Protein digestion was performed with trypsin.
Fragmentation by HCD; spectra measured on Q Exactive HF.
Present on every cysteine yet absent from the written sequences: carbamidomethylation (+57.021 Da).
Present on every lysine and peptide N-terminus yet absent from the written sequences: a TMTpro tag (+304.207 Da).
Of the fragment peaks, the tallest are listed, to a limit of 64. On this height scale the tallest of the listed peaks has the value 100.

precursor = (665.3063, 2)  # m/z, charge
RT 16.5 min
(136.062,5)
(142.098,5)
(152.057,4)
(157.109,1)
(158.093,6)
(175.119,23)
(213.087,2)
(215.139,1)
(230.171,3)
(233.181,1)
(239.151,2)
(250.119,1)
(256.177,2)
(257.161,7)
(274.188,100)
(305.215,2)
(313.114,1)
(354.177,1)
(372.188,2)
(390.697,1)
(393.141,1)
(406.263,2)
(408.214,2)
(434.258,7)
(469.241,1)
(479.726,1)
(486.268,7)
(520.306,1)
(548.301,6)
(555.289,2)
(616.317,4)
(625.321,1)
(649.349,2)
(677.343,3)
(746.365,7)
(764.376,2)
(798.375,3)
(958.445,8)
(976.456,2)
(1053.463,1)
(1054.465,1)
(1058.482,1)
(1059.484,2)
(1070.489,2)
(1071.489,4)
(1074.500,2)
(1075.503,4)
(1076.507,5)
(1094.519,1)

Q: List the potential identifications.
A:
1. ENES[Phospho]PDVR - 0.99

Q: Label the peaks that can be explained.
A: 157.109 [y1-H2O+], 158.093 [y1-NH3+], 175.119 [y1+], 213.087 [PD internal], 256.177 [y2-H2O+], 257.161 [y2-NH3+], 274.188 [y2+], 305.215 [tag ion], 372.188 [y3-NH3+], 406.263 [a1+], 434.258 [b1+], 469.241 [y4-NH3+], 486.268 [y4+], 520.306 [a2+], 548.301 [b2+], 555.289 [y5-H3PO4+], 616.317 [prec-H3PO4++], 649.349 [a3+], 677.343 [b3+], 746.365 [b4-H3PO4+], 798.375 [y7-H3PO4+], 958.445 [b6-H3PO4+]

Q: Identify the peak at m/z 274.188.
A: At m/z 274.188 the ion is y2+, which denotes the last 2 residues (VR), charge 1+.

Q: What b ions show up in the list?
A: b1, b2 and b3.

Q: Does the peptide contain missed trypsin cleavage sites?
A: There are none.

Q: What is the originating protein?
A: THO complex subunit 1 (Thoc1, Q8R3N6), residues 557 to 564.